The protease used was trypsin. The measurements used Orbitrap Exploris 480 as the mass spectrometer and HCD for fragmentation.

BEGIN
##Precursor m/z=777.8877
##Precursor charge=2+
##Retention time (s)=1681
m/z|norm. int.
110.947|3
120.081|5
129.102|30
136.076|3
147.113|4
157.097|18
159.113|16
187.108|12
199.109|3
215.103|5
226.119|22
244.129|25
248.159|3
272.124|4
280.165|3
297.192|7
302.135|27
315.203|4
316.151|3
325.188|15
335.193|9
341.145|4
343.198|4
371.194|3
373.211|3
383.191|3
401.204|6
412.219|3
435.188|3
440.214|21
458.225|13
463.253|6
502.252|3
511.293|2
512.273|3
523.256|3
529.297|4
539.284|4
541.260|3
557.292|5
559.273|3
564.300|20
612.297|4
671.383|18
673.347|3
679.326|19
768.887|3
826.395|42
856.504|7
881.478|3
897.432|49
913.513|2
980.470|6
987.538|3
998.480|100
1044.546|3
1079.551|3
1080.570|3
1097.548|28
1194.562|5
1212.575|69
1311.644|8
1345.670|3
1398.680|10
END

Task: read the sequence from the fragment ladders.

Precursor m/z = 777.8877, charge = 2+, neutral mass = 1553.761 Da.

Take water plus a proton (19.018) as the start and read the y series from the C-terminus:
y1 147.113: +128.095 = K
y2 248.159: +101.046 = T
y3 335.193: +87.034 = S
y4 463.253: +128.060 = Q
y5 564.300: +101.047 = T
y6 679.326: +115.026 = D
y7 826.395: +147.069 = F
y8 897.432: +71.037 = A
y9 998.480: +101.048 = T
y10 1097.548: +99.068 = V
y11 1212.575: +115.027 = D
y12 1311.644: +99.069 = V
y13 1398.680: +87.036 = S
Subtracting the last y ion from MH+: 156.09 = a gap consistent with R, or G + V

b ions: N-terminus first, starting mass one proton (1.007):
b(n) 157.097: +156.090 = a gap consistent with R, or G + V
b(n) 244.129: +87.032 = S
b(n) 343.198: +99.069 = V
b(n) 458.225: +115.027 = D
b(n) 557.292: +99.067 = V

The steps fix [156.090 Da]SVDVTAFDTQSTK, where a mass stands for residues that they leave open.

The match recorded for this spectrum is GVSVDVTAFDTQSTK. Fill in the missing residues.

156.090 = GV (calculated 156.090)
Its calculated mass is 1553.757 Da, and the precursor gives 1553.761.

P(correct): 0.99
Identified fragments:
147.113  y1
248.159  y2
335.193  y3
463.253  y4
564.300  y5
679.326  y6
826.395  y7
897.432  y8
998.480  y9
1097.548  y10
1212.575  y11
1311.644  y12
1398.680  y13
157.097  b2
244.129  b3
343.198  b4
458.225  b5
557.292  b6
980.470  y9-H2O
1194.562  y11-H2O
226.119  b3-H2O
325.188  b4-H2O
440.214  b5-H2O
539.284  b6-H2O
129.102  a2
315.203  a4
529.297  a6
768.887  precursor-H2O^2
159.113  int. VS-CO
187.108  int. VS
215.103  int. VD
302.135  int. SVD
316.151  int. DVT
401.204  int. VSVD
435.188  int. TAFD
120.081  imm(F)
Likely co-fragmented peptide: KREDLSALMTAEMGKPIAQSR, charge 3, m/z 778.08; its peaks: y6 671.383, y8 856.504, b8 913.513, y9 987.538, b9 1044.546